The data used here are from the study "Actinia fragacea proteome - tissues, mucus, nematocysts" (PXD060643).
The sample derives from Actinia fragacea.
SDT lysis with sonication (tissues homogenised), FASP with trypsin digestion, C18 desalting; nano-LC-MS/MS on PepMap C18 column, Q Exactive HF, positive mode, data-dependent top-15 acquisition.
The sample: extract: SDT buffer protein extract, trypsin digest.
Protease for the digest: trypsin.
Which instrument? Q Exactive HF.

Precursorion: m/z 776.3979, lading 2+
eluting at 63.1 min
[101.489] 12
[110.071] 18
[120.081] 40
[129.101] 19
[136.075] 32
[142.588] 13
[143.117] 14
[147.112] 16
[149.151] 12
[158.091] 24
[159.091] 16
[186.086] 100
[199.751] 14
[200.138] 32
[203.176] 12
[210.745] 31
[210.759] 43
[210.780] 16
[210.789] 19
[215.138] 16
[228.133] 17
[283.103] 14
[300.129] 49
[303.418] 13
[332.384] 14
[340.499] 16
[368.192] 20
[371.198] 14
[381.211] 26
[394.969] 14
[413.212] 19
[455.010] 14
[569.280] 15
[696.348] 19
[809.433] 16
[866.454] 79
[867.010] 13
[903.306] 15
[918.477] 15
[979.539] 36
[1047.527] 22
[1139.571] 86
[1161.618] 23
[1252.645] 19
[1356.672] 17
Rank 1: NANIC(+57.02)LGLSDISFK
Posterior probability: 99%
PTMs: carbamidomethylation on C5 | Source protein: Uncharacterized protein LOC116302156 (LOC116302156, A0A6P8IKF6) | Protein positions: 137-150 | Precursor neutral mass: 1550.781 Da
Peak identities:
147.112,y1
381.211,y3
696.348,y6
809.433,y7
866.454,y8
979.539,y9
1139.571,y10
1252.645,y11
186.086,b2
300.129,b3
413.212,b4
129.101,y1-H2O
283.103,b3-NH3
158.091,a2
200.138,int. NI-CO
228.133,int. NI
120.081,immonium F